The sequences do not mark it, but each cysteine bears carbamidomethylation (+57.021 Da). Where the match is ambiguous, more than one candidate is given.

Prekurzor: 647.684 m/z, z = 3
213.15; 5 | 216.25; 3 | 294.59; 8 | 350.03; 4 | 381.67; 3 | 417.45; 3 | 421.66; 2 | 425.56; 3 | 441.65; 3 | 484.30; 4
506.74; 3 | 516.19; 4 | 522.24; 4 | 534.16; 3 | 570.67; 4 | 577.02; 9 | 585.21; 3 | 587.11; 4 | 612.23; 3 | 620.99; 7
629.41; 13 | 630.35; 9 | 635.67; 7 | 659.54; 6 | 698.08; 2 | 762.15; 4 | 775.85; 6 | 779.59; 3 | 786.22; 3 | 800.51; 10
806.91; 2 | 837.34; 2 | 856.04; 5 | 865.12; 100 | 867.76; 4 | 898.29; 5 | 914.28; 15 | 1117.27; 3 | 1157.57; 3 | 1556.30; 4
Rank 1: IVEGEEGALEKYLSYLK
Estimated confidence: 0.90
Next best: none
Mods: none; Molecular formula: C89H141N19O29; Monoisotopic mass: 1940.0143 Da; Matched intensity: 57%; Backbone bonds with an ion: 4 of 16; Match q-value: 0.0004; Source protein: Oligopeptidase F (C8U37_10175, A0A2T5IR12); Species: Trichococcus patagoniensis; Precursor neutral mass: 1940.030 Da; Order taken from the database: I1-V2, G4-L9, E10-K11, Y12-K17
Annotated peaks:
y6 786.22
y8(2+) 522.24
y14(2+) 800.51
y14(3+) 534.16
y15(2+) 865.12
y15(3+) 577.02
b2 213.15
b9 898.29
a6 629.41
y7 or y16(2+) 914.28

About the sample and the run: The sample was prepared from Trichococcus patagoniensis. Experimental condition: strain: DSM 18806T; material: cells; treatment: growth at 0 °C; extract: French press lysate, in-gel tryptic digest; fraction: gel slice b. Proteolysis was carried out with trypsin. The measurements used LTQ Orbitrap as the mass spectrometer and CID for fragmentation. Fragment tolerance: 0.5 m/z.